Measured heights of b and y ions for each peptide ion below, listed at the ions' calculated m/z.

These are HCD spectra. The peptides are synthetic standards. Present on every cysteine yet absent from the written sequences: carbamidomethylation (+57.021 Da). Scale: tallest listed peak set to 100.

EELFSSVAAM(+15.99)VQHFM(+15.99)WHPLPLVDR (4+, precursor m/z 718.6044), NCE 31
175.119 36 y1
259.092 77 b2
372.177 23 b3
599.351 44 y5
670.334 23 y16^3
694.013 51 y17^3
713.869 7 y11^2
727.036 25 y18^3
756.047 32 y19^3
782.398 33 y12^2
785.057 59 y20^3
809.488 100 y7
834.080 21 y21^3
846.427 15 y13^2
895.962 24 y14^2
969.479 15 y15^2
1004.998 21 y16^2
1040.516 30 y17^2
1133.567 6 y19^2

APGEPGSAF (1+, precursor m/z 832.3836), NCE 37
166.086 20 y1
169.097 21 b2
226.119 34 b3
237.123 17 y2
324.155 8 y3
355.161 32 b4
381.177 19 y4
478.230 100 y5
596.267 6 b7
761.346 5 y8

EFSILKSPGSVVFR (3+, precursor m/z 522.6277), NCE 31
175.119 17 y1
211.132 6 y3^2
260.666 6 y4^2
277.118 17 b2
304.182 2 y5^2
322.187 40 y2
364.150 6 b3
381.219 44 y7^2
421.256 100 y3
424.735 11 y8^2
477.234 1 b4
488.782 45 y9^2
520.324 28 y4
545.324 40 y10^2
573.314 3 b11^2
601.866 10 y11^2
607.356 25 y5
645.382 58 y12^2
664.378 32 y6
718.917 4 y13^2
761.430 68 y7
805.445 2 b7
848.462 62 y8
976.557 10 y9
1089.641 3 y10

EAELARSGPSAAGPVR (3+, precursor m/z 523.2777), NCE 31
175.119 26 y1
186.124 9 y3^2
201.087 15 b2
250.153 3 y5^2
330.130 7 b3
371.240 15 y3
377.714 8 y8^2
379.196 4 b7^2
428.262 57 y4
499.299 52 y5
527.791 20 y11^2
563.310 100 y12^2
570.336 27 y6
619.852 78 y13^2
657.368 23 y7
684.373 91 y14^2
719.892 17 y15^2
754.421 10 y8
811.442 5 y9
814.405 4 b8
898.474 8 y10

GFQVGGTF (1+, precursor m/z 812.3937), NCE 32
166.086 4 y1
205.097 33 b2
267.134 9 y2
324.155 3 y3
333.156 100 b3
432.224 10 b4
480.245 9 y5
489.246 5 b5
546.267 5 b6
608.304 4 y6

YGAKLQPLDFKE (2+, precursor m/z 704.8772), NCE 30
148.060 18 y1
221.092 25 b2
276.155 52 y2
292.129 13 b3
379.713 5 b7^2
420.224 25 b4
423.224 68 y3
493.769 11 b9^2
533.308 43 b5
538.251 21 y4
559.316 12 y9^2
567.303 3 b10^2
594.835 9 y10^2
623.346 17 y11^2
631.351 6 b11^2
651.335 5 y5
661.367 99 b6
748.388 100 y6
758.420 5 b7
871.504 21 b8
876.446 11 y7
986.531 62 b9
989.530 28 y8
1117.625 8 y9
1133.599 43 b10

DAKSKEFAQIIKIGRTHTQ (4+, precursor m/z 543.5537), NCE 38
147.076 100 y1
187.071 26 b2
248.124 43 y2
315.166 10 b3
330.172 4 b6^2
385.183 8 y3
402.198 20 b4
403.706 5 b7^2
406.722 10 y7^2
439.224 7 b8^2
470.770 41 y8^2
486.231 7 y4
503.254 12 b9^2
527.312 43 y9^2
530.293 9 b5
583.854 22 y10^2
590.672 5 y15^3
616.338 5 b11^2
619.683 4 y16^3
642.332 15 y5
647.883 16 y11^2
659.336 12 b6
662.381 7 y17^3
683.402 20 y12^2
699.353 73 y6
756.936 14 y13^2
812.437 90 y7
821.457 16 y14^2
877.441 7 b8
885.505 5 y15^2
929.021 7 y16^2
940.532 52 y8
1005.500 9 b9
1053.616 22 y9
1166.700 4 y10

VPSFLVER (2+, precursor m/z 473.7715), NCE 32
175.119 14 y1
197.128 8 b2
284.160 2 b3
304.162 5 y2
403.230 17 y3
424.237 60 y7^2
516.314 26 y4
544.313 2 b5
663.382 42 y5
750.414 100 y6
847.467 34 y7

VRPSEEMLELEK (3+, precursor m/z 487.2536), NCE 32
147.113 18 y1
256.177 21 b2
276.155 24 y2
285.156 4 b5^2
316.187 4 y5^2
349.677 6 b6^2
381.707 2 y6^2
389.239 34 y3
415.197 4 b7^2
440.262 16 b4
471.739 2 b8^2
518.282 47 y4
569.304 54 b5
631.366 67 y5
680.842 1 y11^2
698.347 100 b6
762.407 30 y6
829.387 35 b7
891.449 8 y7
942.471 3 b8
1071.514 4 b9
1107.524 2 y9

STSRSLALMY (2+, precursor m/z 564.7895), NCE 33
182.081 37 y1
189.087 1 b2
313.122 17 y2
408.732 1 b8^2
432.220 3 b4
519.252 2 b5
632.336 6 b6
703.373 48 b7
816.457 100 b8
940.492 2 y8
947.498 30 b9

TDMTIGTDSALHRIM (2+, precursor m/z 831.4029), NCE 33
217.082 31 b2
348.122 22 b3
419.243 16 y3
449.170 34 b4
550.779 13 y10^2
556.302 19 y4
562.254 4 b5
607.322 9 y11^2
657.845 5 y12^2
669.386 10 y5
723.366 4 y13^2
740.424 11 y6
827.456 28 y7
942.483 15 y8
1043.530 15 y9
1100.552 100 y10
1213.636 25 y11
1314.683 13 y12

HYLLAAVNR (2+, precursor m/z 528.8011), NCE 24
175.119 3 y1
289.162 2 y2
301.130 92 b2
388.230 4 y3
414.214 19 b3
459.267 10 y4
460.272 4 y8^2
527.298 14 b4
530.305 28 y5
598.335 6 b5
643.389 36 y6
669.372 4 b6
756.473 100 y7
768.440 2 b7
882.483 1 b8
919.536 43 y8

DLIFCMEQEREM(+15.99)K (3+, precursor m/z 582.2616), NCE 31
147.113 5 y1
229.118 50 b2
294.148 6 y2
342.202 8 b3
483.221 2 y7^2
548.742 9 y8^2
579.292 6 y4
628.757 48 y9^2
661.797 2 b10^2
702.291 100 y10^2
708.334 4 y5
758.833 47 y11^2
836.393 7 y6
965.436 9 y7
1096.476 12 y8
1256.507 4 y9

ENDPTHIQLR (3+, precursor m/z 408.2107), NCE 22
175.119 2 y1
244.093 1 b2
265.176 3 y4^2
288.203 6 y2
333.706 18 y5^2
384.230 45 y6^2
416.262 10 y3
432.756 100 y7^2
490.270 43 y8^2
529.346 9 y4
547.291 8 y9^2
666.405 4 y5
767.452 2 y6